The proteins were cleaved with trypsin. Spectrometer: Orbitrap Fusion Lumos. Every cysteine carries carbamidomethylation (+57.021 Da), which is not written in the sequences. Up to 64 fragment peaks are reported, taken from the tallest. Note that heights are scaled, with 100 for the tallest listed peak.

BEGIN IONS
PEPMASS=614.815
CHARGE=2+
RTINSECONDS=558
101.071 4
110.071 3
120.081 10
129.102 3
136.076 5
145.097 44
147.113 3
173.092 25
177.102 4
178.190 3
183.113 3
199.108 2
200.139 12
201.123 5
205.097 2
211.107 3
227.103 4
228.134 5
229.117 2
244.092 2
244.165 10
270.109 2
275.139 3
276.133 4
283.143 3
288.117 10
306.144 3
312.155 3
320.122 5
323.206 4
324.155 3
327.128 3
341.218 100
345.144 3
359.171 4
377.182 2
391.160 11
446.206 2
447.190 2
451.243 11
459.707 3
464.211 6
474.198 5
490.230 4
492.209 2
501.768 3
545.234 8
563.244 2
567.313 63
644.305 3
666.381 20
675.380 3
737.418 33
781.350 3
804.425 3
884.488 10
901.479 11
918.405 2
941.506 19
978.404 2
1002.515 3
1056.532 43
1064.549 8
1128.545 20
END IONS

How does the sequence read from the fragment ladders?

Precursor m/z 614.815, charge 2+, neutral mass 1227.615 Da.

y ladder (C-terminus first), start = water + proton (19.018):
y1 147.113: +128.095 = K
y2 244.165: +97.052 = P
y3 341.218: +97.053 = P
y5 567.313: +226.095 = a gap (could be E + P, in either order)
y6 666.381: +99.068 = V
y7 737.418: +71.037 = A
y8 884.488: +147.070 = F
y9 941.506: +57.018 = G
y10 1056.532: +115.026 = D
Gap from the last y ion to MH+: 172.09 = a gap (could be A + T, in either order)

Here is the b series, read from the N-terminus and starting from a proton (1.007):
b2 173.092: +172.085 = a gap (could be A + T, in either order)
b3 288.117: +115.025 = D
b4 345.144: +57.027 = G
b5 492.209: +147.065 = F
b6 563.244: +71.035 = A

These steps get as far as [172.085]DGFAV[226.095]PPK, leaving the gaps open.

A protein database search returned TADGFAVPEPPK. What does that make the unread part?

TA weighs 172.085, for the gap of 172.085.
PE weighs 226.095, for the gap of 226.095.
Calculated mass 1227.614 Da; observed 1227.615 Da.

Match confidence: firm
Fragment ions: 341.218 = y3, 567.313 = y5, 145.097 = a2, 1056.532 = y10, 737.418 = y7, 173.092 = b2, 666.381 = y6, 941.506 = y9, 391.160 = int(ADGF), 288.117 = b3, 120.081 = immonium F, 244.165 = y2, 884.488 = y8, 545.234 = b6-18, 464.211 = a5, 320.122 = int(DGF), 474.198 = b5-18, 323.206 = y3-18, 276.133 = int(GFA), 227.103 = int(PE), 177.102 = int(GF-28), 327.128 = b4-18, 324.155 = int(PEP), 345.144 = b4, 644.305 = b7-18, 147.113 = y1, 306.144 = int(PEP-18), 129.102 = y1-18, 492.209 = b5, 270.109 = b3-18, 563.244 = b6, 244.092 = int(ADG), 205.097 = int(GF), 199.108 = int(PE-28)